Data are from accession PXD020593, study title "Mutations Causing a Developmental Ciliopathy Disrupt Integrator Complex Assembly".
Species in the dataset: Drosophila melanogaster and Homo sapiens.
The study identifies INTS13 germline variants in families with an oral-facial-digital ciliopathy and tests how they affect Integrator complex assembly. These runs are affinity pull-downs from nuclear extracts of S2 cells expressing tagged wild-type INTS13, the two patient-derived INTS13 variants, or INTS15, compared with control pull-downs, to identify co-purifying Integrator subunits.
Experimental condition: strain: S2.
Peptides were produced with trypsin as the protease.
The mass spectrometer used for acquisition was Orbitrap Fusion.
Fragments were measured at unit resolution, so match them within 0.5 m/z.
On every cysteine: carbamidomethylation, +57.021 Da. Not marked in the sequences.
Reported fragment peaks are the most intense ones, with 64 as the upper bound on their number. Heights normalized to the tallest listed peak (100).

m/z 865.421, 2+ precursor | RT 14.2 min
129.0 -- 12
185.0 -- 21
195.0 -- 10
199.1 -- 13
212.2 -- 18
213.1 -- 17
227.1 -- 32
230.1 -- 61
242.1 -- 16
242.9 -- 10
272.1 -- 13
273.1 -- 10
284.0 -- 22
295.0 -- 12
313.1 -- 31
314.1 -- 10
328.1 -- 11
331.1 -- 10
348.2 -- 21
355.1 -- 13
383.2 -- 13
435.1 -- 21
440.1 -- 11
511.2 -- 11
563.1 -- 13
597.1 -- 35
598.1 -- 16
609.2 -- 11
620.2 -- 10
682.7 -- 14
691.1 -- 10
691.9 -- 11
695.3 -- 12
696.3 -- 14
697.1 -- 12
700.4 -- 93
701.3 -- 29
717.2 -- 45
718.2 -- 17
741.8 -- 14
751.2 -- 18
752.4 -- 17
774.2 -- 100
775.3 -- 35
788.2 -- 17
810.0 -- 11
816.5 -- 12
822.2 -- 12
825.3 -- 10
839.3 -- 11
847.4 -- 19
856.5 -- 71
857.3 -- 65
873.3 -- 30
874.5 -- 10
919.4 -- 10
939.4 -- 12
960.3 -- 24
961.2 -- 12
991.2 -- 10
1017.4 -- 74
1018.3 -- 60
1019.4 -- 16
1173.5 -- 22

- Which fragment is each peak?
  348.2,y4
435.1,y5 +S
563.1,y7 +GA
620.2,y8 +G
717.2,y9 +P
774.2,y10 +G
873.3,y11 +V
960.3,y12 +S
1017.4,y13 +G
1173.5,y15 +GV
700.4,y17++ +PE
230.1,b2 +QT
331.1,b3 +T
129.0,y1-H2O
313.1,b3-H2O
597.1,b6-NH3
696.3,b7-NH3
839.3,b9-H2O
939.4,b10-NH3
856.5,precursor-H2O++
598.1,b6-NH3 iso1
718.2,y9 iso1
775.3,y10 iso1
874.5,y11 iso1
961.2,y12 iso1
1018.3,y13 iso1

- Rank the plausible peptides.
  QTTPEGVGSVGPGGASGSGK, secure, 99%

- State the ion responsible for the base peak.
  m/z: 774.2 | Ion: y10 | Description: the last 10 residues (GPGGASGSGK), charge 1+

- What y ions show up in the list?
  y4, y5, y7, y8, y9, y10, y11, y12, y13, y15 and y17.

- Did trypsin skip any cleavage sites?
  No site was missed.